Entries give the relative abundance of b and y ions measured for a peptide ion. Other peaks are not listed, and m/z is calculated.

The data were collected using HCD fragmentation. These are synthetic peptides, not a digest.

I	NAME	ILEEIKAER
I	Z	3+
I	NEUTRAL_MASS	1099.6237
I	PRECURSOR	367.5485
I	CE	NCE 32
m/z  相対強度  帰属
175.1190  420  y1
227.1754  80  b2
252.1505  160  y4^2+
304.1616  160  y2
308.6925  200  y5^2+
356.2180  10  b3
375.1987  959  y3
437.7351  270  y7^2+
494.2771  200  y8^2+
503.2936  999  y4
616.3777  509  y5
745.4203  470  y6
874.4629  190  y7
//

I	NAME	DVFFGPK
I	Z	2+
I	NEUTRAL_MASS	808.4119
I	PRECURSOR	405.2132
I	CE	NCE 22
m/z  相対強度  帰属
215.1026  220  b2
244.1656  20  y2
298.1656  20  y5^2+
301.1870  100  y3
347.6998  20  y6^2+
362.1711  30  b3
448.2554  130  y4
595.3239  999  y5
//

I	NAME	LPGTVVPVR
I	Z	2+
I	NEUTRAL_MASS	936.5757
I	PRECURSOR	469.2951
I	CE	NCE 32
m/z  相対強度  帰属
175.1190  80  y1
211.1441  90  b2
369.2133  20  b4
371.2401  400  y3
412.7531  629  y8^2+
470.3085  360  y4
569.3770  310  y5
670.4246  290  y6
727.4461  999  y7
824.4988  290  y8
//